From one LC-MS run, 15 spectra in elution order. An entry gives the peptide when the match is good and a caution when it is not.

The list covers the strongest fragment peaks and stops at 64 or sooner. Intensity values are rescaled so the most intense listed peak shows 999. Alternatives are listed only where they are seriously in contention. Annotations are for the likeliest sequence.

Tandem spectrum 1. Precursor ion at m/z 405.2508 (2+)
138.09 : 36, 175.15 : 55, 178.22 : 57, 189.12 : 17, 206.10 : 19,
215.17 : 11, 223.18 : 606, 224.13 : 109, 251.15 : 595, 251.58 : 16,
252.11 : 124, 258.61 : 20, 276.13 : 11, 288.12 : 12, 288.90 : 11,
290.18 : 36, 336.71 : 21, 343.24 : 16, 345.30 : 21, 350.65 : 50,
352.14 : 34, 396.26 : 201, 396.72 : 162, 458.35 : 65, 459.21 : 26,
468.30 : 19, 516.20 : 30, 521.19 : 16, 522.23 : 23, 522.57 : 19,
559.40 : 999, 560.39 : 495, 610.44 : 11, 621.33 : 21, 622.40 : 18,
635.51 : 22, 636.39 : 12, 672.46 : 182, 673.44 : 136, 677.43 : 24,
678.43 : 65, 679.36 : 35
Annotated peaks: 175.15 is y1 +R | 345.30 is y3 +AV | 458.35 is y4 +L | 559.40 is y5 +T | 672.46 is y6 +I | 336.71 is y6(2+) | 251.15 is b2 +HI | 352.14 is b3 +T | 635.51 is b6 +LAV | 223.18 is a2 | 396.26 is precursor-18(2+) | 459.21 is y4 M+1 | 560.39 is y5 M+1 | 636.39 is b6 M+1
Candidate: HITLAVR (confident)

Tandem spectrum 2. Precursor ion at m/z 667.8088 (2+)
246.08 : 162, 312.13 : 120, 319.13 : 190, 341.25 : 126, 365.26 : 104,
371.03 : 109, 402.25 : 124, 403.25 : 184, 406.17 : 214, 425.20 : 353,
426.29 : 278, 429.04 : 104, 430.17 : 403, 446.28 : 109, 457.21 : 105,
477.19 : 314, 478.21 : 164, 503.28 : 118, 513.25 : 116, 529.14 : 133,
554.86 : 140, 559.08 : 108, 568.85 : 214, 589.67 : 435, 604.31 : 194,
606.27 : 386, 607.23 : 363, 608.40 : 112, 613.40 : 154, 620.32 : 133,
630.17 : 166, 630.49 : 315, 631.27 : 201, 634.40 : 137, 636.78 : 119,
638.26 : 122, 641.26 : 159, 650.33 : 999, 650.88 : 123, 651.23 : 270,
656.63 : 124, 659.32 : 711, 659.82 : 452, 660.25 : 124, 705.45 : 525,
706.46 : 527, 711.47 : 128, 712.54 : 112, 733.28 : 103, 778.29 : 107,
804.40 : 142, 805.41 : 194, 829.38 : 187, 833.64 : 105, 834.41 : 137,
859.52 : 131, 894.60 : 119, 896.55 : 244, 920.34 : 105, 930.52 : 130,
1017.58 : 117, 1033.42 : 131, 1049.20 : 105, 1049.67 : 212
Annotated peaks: 319.13 is y3 +GSR | 406.17 is y4 +S | 477.19 is y5 +A | 606.27 is y6 +E | 705.45 is y7 +V | 804.40 is y8 +V | 402.25 is b5 | 630.17 is b7 +EV | 513.25 is b6-18 | 503.28 is a6
Candidate: TGGADEVVEASGSR (confident)

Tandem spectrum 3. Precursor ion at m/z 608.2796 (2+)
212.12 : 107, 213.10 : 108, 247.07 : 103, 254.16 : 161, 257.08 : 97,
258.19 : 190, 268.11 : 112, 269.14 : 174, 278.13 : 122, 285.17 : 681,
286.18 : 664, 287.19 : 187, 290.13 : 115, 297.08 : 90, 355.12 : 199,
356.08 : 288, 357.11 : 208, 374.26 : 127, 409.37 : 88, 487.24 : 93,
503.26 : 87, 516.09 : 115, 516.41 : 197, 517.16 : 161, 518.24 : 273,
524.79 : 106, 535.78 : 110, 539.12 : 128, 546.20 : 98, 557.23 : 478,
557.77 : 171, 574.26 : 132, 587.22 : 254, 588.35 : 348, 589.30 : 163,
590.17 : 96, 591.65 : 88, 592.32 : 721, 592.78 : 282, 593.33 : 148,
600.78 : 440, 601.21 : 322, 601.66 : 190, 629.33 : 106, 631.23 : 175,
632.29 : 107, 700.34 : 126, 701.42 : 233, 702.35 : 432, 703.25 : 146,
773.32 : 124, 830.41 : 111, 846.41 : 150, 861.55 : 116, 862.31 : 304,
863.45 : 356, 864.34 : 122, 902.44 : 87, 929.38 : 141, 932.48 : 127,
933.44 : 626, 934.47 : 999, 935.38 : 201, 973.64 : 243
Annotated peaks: 290.13 is y2 +DR | 587.22 is y5 +APE | 285.17 is b2 +FH | 356.08 is b3 +A | 629.33 is b5 +C(cam)I | 257.08 is a2 | 516.09 is b4 or y4 | 700.34 is y6 or b6
Candidate: FHAC(cam)IAPEDR (probable)

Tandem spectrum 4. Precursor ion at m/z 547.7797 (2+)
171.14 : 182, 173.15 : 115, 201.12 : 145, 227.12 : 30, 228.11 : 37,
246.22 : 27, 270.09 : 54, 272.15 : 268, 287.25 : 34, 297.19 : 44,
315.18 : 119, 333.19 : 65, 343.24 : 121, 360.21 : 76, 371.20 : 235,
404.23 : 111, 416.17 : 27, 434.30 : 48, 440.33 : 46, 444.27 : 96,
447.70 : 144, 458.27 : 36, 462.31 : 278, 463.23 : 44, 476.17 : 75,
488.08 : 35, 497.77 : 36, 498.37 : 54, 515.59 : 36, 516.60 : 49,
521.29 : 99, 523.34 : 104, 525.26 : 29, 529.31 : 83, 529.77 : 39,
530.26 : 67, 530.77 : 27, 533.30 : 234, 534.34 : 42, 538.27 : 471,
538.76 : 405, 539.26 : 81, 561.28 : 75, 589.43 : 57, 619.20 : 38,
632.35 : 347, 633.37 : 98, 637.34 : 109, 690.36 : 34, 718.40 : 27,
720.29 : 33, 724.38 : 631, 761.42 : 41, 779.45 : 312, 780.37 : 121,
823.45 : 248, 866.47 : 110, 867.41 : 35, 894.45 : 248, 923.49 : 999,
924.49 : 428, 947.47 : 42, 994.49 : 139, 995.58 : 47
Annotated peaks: 246.22 is y2 +AR | 360.21 is y3 +N | 523.34 is y4 +Y | 637.34 is y5 +N | 724.38 is y6 +S | 823.45 is y7 +V | 894.45 is y8 +A | 447.70 is y8(2+) | 201.12 is b2 +SL | 272.15 is b3 +A | 371.20 is b4 +V | 458.27 is b5 +S | 228.11 is y2-18 | 440.33 is b5-18 | 718.40 is b7-17 | 173.15 is a2 | 343.24 is a4 or y3-17 | 538.76 is precursor-18(2+)
Candidate: SLAVSNYNAR (confident)

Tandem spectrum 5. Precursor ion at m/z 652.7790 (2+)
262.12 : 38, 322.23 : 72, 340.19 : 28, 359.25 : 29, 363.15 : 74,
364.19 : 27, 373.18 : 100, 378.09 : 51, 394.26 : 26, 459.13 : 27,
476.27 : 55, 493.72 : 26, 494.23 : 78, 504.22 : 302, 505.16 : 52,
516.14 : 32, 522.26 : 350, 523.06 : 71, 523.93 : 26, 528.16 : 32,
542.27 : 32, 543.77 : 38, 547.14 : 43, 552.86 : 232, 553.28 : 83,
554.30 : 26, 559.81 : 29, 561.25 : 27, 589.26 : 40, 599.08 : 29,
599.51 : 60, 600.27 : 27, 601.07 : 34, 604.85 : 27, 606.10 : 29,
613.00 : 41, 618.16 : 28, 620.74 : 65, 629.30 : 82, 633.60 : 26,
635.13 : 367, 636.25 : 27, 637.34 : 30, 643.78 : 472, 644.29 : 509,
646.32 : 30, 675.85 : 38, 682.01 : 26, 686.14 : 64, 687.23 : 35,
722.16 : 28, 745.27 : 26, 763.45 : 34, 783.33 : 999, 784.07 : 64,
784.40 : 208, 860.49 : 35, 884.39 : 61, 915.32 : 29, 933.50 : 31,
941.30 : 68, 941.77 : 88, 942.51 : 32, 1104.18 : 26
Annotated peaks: 322.23 is y2 +M(ox)R | 542.27 is y4 +YG | 629.30 is y5 +S | 783.33 is y7 +PG | 884.39 is y8 +T | 552.86 is y10(2+) +YG | 364.19 is b3 +AEY | 522.26 is b5 +GT | 763.45 is b8 +PGS | 504.22 is b5-18 | 745.27 is b8-18 | 494.23 is a5 | 643.78 is precursor-18(2+) | 505.16 is b5-18 M+1 | 523.06 is b5 M+1
Candidate: AEYGTPGSYGM(ox)R (confident)

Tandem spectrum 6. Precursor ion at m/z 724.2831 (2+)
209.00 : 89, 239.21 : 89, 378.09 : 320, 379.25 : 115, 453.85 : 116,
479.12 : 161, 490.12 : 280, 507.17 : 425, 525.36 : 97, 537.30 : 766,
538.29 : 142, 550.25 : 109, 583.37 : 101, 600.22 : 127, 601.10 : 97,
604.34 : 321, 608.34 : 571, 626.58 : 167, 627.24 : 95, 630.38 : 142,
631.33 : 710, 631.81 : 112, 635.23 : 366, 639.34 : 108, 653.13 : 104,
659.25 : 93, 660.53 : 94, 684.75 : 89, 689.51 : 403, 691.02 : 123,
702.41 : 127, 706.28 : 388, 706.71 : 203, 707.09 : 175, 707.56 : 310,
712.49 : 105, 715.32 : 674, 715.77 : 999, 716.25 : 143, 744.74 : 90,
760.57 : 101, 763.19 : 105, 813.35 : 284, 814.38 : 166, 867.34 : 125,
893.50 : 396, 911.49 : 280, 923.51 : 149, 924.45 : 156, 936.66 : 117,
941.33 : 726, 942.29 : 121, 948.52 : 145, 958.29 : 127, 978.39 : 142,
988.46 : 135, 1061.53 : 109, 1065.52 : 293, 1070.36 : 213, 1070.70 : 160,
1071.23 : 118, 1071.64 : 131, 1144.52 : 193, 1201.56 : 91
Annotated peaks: 653.13 is y4 | 813.35 is y5 +C(cam) | 941.33 is y6 +Q | 1070.36 is y7 +E | 604.34 is y8(2+) +H | 378.09 is b3 +(pyro)-QEH | 507.17 is b4 +E | 635.23 is b5 +Q | 958.29 is b7 +C(cam)Y | 1144.52 is b8 +W | 479.12 is a4 | 490.12 is b4-17 or y3 | 715.32 is precursor-18(2+) | 379.25 is b3 M+1 | 814.38 is y5 M+1 | 942.29 is y6 M+1
Candidate: (pyro)-QEHEQC(cam)YWER (confident)

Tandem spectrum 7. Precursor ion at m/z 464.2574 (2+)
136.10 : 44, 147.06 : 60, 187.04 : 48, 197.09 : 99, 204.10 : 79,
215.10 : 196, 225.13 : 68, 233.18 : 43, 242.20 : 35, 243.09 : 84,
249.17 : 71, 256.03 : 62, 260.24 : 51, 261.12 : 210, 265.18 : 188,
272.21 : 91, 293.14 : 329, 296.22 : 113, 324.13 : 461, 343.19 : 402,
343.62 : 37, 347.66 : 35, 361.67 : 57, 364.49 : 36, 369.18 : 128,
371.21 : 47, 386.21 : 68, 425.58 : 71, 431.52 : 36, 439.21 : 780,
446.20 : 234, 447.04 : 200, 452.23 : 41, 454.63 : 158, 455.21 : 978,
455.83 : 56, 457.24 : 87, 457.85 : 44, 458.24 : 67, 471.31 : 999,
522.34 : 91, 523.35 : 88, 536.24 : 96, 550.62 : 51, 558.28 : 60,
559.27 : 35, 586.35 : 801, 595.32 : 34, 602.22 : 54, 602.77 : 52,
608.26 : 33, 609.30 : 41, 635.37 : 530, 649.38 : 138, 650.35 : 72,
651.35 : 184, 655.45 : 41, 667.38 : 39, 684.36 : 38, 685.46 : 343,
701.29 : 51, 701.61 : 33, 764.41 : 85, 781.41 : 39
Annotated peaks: 147.06 is y1 +K | 204.10 is y2 +G | 261.12 is y3 +G | 471.31 is y5 +PL | 586.35 is y6 +D | 685.46 is y7 +V | 343.19 is y7(2+) | 243.09 is b2 +EI | 457.24 is b4 +VD | 225.13 is b2-18 | 324.13 is b3-18 | 439.21 is b4-18 | 536.24 is b5-18 | 649.38 is b6-18 | 215.10 is a2 | 455.21 is precursor-18(2+) | 650.35 is b6-18 M+1
Candidate: EIVDPLGGK (confident)

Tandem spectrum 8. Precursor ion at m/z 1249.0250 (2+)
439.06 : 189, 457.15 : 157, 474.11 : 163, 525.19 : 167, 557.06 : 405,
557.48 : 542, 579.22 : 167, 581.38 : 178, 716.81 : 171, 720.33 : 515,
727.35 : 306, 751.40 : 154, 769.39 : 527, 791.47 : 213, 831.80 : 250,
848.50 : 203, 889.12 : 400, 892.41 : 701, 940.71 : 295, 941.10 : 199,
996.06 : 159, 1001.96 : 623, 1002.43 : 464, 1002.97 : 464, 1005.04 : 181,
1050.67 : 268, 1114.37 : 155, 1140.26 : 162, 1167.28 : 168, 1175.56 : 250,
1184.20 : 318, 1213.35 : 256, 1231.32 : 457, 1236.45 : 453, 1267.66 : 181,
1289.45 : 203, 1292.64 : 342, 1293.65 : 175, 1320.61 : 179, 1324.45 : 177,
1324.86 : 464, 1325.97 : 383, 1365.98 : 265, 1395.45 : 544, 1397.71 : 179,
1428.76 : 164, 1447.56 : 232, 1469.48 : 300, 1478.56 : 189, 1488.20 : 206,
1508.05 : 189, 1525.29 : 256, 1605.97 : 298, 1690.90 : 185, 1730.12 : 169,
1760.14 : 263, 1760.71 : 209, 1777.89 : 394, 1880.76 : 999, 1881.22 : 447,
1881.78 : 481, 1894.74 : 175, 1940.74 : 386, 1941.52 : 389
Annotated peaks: 557.48 is y5 | 720.33 is y6 +Y | 791.47 is y7 +A | 892.41 is y8 +T | 1050.67 is y10 +SA | 1267.66 is y12 +GC(cam) | 1324.86 is y13 +G | 1395.45 is y14 +A | 1880.76 is y18 | 941.10 is y18(2+) | 1005.04 is y19(2+) +Q | 1447.56 is b14 | 1777.89 is b18 | 1940.74 is b19 +Y | 996.06 is y19-18(2+) | 1760.71 is b18-17 | 1213.35 is b12-17 or y23(2+) | 1325.97 is y13 M+1
Candidate: AAC(cam)DAQPEC(cam)VAGGC(cam)SATAYPADVR (confident)

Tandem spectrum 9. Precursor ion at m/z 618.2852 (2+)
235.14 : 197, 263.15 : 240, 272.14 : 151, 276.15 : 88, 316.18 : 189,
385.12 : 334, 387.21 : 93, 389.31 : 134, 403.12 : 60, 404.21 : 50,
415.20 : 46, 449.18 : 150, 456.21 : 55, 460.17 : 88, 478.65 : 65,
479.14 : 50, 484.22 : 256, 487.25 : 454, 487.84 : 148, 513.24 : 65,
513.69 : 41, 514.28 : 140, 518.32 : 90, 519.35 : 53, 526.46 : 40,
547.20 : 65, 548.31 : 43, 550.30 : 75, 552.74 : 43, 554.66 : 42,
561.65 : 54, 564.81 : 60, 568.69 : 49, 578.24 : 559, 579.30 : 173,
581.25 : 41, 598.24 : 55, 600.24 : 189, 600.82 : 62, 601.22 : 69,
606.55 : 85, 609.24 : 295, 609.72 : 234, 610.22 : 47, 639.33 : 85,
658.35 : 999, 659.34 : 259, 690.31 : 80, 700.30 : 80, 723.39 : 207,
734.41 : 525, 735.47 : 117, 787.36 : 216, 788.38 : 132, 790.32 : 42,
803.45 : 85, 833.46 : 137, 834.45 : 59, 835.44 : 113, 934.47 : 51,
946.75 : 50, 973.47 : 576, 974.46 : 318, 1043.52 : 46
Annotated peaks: 658.35 is y6 | 787.36 is y7 +E | 973.47 is y8 +W | 487.25 is y8(2+) | 568.69 is y9(2+) +Y | 263.15 is b2 +VY | 449.18 is b3 +W | 578.24 is b4 +E | 790.32 is b6 +PD | 272.14 is y5-18(2+) | 1043.52 is b9-18 | 235.14 is a2 | 550.30 is a4 | 609.24 is precursor-18(2+) | 579.30 is b4 M+1 | 659.34 is y6 M+1 | 788.38 is y7 M+1 | 974.46 is y8 M+1
Candidate: VYWEPDEAAR (confident)

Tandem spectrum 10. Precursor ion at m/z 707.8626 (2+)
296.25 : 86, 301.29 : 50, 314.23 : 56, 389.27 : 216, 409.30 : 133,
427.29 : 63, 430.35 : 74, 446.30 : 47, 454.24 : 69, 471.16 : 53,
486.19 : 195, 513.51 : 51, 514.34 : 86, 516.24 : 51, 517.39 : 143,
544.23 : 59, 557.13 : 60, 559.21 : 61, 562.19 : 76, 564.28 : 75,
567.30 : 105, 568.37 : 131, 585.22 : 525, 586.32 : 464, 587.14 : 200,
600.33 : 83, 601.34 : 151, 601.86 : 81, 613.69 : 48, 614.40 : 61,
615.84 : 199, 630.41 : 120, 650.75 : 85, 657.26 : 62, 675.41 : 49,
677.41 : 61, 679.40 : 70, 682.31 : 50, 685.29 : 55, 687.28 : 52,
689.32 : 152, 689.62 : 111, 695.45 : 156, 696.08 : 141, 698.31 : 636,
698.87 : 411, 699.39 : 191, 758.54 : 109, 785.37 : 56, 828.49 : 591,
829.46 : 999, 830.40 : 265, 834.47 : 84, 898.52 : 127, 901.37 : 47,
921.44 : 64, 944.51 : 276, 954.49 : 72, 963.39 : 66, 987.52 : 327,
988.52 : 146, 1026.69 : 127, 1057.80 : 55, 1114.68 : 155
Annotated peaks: 389.27 is y3 +TIR | 517.39 is y4 +Q | 630.41 is y5 +L | 758.54 is y6 +Q | 829.46 is y7 +A | 944.51 is y8 +D | 1057.80 is y9 +L | 1114.68 is y10 +G | 301.29 is b3 +DGQ | 471.16 is b5 +GL | 657.26 is b7 +DA | 785.37 is b8 +Q | 898.52 is b9 +L | 1026.69 is b10 +Q | 454.24 is b5-17 | 568.37 is b6-18 | 698.87 is precursor-18(2+) | 830.40 is y7 M+1
Candidate: DGQGLDAQLQTIR (confident)

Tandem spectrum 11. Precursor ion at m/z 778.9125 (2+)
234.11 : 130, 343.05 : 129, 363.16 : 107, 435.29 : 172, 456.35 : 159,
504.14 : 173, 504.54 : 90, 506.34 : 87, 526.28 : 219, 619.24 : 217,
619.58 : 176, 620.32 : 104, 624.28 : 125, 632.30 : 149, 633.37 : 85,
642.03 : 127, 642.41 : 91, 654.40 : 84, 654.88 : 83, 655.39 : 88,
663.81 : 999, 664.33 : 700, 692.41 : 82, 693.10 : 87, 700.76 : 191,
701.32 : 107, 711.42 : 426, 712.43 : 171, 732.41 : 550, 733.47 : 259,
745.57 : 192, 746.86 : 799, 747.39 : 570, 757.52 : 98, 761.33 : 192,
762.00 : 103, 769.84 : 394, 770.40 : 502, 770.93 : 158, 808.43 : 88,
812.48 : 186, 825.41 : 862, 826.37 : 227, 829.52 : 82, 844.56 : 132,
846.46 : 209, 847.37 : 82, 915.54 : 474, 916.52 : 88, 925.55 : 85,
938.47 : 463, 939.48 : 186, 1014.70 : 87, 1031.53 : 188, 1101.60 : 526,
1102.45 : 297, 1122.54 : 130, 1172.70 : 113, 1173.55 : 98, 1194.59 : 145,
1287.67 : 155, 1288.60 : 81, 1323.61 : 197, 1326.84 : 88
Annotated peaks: 504.14 is y4 | 632.30 is y5 +Q | 745.57 is y6 +I | 844.56 is y7 +V | 915.54 is y8 +A | 1014.70 is y9 +V | 1101.60 is y10 +S | 1326.84 is y12 +PQ | 663.81 is y12(2+) | 456.35 is b4 | 642.41 is b6 +SV | 812.48 is b8 +AV | 925.55 is b9 +I | 526.28 is b5-17 | 624.28 is b6-18 | 770.40 is precursor-18(2+) | 916.52 is y8 M+1 | 1102.45 is y10 M+1
Candidate: TEPQSVAVIQDTLR (confident)

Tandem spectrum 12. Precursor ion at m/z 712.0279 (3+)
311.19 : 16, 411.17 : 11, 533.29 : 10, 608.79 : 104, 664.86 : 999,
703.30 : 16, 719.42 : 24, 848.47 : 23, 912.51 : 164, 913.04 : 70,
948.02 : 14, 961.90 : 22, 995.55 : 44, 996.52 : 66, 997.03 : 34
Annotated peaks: 912.51 is y18(2+) | 608.79 is y18(3+) | 996.52 is y20(2+) +PA | 664.86 is y20(3+) | 311.19 is b4
Candidate: AAPAPAAAEVWPSIGGVGGYHR (possible)

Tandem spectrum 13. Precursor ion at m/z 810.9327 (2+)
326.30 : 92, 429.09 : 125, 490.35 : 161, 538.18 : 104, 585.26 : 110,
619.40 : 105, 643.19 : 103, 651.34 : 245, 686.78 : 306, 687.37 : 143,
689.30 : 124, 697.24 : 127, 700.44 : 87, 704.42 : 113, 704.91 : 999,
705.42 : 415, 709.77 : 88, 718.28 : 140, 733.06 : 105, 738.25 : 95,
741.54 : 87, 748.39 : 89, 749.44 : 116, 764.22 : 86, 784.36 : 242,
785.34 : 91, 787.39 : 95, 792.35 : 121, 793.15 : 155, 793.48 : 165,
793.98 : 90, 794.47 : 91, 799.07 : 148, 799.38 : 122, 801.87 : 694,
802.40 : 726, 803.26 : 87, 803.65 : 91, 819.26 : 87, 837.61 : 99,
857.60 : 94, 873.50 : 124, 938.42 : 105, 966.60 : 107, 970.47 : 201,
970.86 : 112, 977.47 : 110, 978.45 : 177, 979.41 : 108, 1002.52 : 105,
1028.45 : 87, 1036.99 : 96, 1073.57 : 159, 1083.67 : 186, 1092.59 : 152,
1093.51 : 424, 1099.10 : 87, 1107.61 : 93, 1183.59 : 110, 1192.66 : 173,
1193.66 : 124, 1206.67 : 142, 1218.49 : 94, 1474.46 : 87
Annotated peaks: 784.36 is y6 | 970.47 is y8 +SV | 1083.67 is y9 +L | 704.91 is y12(2+) +PEV | 538.18 is b5 | 651.34 is b6 +L | 738.25 is b7 +S | 837.61 is b8 +V | 1183.59 is b11 +C(cam)SV | 802.40 is precursor-18(2+) | 785.34 is y6 M+1
Candidate: LVPEVLSVC(cam)SVQYK (confident)

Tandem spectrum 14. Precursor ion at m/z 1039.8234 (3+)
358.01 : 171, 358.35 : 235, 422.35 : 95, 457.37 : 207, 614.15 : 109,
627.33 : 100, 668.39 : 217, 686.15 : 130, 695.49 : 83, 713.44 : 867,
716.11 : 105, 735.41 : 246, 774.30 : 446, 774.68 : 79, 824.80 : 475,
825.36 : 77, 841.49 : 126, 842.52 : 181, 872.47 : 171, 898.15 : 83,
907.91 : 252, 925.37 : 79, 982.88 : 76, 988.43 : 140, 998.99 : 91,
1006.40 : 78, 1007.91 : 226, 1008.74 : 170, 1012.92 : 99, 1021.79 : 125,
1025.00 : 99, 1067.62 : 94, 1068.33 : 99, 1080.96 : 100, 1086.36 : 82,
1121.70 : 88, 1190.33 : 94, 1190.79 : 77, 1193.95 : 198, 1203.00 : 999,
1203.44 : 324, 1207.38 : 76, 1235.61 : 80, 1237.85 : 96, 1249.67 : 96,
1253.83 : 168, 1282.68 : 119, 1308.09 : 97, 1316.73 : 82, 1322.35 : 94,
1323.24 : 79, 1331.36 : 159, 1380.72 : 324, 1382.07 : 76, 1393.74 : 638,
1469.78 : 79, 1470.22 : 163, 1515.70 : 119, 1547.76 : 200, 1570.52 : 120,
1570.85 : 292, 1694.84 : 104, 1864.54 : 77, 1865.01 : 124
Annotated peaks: 358.35 is y3 +PNK | 457.37 is y4 +V | 735.41 is y6 +DY | 668.39 is y11(2+) | 1547.76 is y13 +PD | 774.30 is y13(2+) | 824.80 is y14(2+) +T | 998.99 is y17(2+) +NYA | 1203.00 is y21(2+) | 1316.73 is y23(2+) +QV | 713.44 is b7 | 1121.70 is b11 | 1235.61 is b12 +N | 1469.78 is b14 +YA | 1570.85 is b15 +T | 1249.67 is b23(2+) | 1331.36 is b24(2+) +Y | 1380.72 is b25(2+) +V | 695.49 is b7-18 | 1322.35 is b24-18(2+)
Candidate: VVETGQVPPTINYATPDPDC(cam)DLDYVPNK (probable)

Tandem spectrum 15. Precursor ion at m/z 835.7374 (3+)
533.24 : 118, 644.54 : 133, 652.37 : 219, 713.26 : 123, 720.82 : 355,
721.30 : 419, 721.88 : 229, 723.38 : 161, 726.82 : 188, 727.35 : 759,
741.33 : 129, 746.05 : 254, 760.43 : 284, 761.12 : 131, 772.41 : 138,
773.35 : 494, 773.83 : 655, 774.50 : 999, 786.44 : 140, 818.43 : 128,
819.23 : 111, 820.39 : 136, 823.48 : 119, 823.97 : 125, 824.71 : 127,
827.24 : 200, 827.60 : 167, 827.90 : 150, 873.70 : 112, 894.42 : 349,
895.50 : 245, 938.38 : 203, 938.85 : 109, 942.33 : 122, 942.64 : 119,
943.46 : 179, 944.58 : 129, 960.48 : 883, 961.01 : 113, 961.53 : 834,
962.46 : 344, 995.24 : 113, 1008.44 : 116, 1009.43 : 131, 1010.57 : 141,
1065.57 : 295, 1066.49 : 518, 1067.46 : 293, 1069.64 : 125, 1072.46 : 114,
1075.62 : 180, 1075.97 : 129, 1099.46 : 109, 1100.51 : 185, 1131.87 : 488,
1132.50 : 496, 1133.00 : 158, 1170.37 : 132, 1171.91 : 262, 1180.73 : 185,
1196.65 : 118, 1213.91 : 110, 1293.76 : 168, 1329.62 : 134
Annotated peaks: 894.42 is y7 | 1008.44 is y8 +N | 1065.57 is y9 +G | 773.83 is y14(2+) | 873.70 is y16(2+) +TV | 1066.49 is y19(2+) +QEQ | 1196.65 is y21(2+) +M(ox)N | 760.43 is b6 | 960.48 is b8 +TV | 721.30 is b13(2+) | 943.46 is b8-17 | 895.50 is y7 M+1 | 944.58 is b8-17 M+1
Candidate: LM(ox)NQEQTVGPVNIGNPC(cam)EFTIK (probable)

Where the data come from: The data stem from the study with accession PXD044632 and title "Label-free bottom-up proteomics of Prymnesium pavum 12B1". Species sampled: Prymnesium parvum. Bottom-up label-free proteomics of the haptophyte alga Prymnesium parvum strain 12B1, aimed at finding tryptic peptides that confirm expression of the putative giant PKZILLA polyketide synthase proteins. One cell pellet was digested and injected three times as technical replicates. Recorded for this sample: strain: 12B1; material: lyophilized cell pellet; extract: tryptic peptides (urea/SDS lysate). Digestion of the proteins employed trypsin. Precursors were fragmented using CID; instrument: Orbitrap Fusion. Low-resolution MS/MS; allow 0.5 m/z on fragment masses.